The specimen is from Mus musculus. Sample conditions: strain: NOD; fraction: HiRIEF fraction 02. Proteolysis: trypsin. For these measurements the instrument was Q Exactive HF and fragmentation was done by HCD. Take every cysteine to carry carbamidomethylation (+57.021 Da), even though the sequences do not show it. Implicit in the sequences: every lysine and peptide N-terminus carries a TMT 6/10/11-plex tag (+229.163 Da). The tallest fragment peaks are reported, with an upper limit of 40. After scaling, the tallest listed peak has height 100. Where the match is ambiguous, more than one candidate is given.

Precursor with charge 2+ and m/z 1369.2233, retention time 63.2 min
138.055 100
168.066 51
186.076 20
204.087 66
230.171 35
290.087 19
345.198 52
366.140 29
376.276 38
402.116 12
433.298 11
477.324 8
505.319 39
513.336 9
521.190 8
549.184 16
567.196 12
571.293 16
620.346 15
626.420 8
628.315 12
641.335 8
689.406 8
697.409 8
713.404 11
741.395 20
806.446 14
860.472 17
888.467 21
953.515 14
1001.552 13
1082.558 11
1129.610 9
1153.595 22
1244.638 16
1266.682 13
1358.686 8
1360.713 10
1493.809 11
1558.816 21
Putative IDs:
1. DPEGLFLQDNIIAEFSVDEK [99%]
PTMs: only the fixed ones | Molecular formula: C118[13C]8H195N25[15N]2O40 | Cleavages seen: 17 of 19 | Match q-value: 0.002 | Protein: Retinol-binding protein 4 (Rbp4, Q00724) | Residues: 49-68 | Species: Mus musculus | Precursor neutral mass: 2736.432 Da | Order not fixed by the main ion series: P2-E3, S16-V17
Peak labels: b1 345.198 | y2 505.319 | y1 376.276 | intact tag 230.171 | y8 1153.595 | b6 888.467 | b5 741.395 | a6 860.472 | b9 1244.638 | b3 571.293 | y3 620.346 | y5 806.446 | y6 953.515 | b7 1001.552 | y9 1266.682 | b4 628.315 | y7 1082.558 | a5 713.404 | y11 1493.809 | precursor-NH3(2+) 1360.713 | b8 1129.610 | b10 1358.686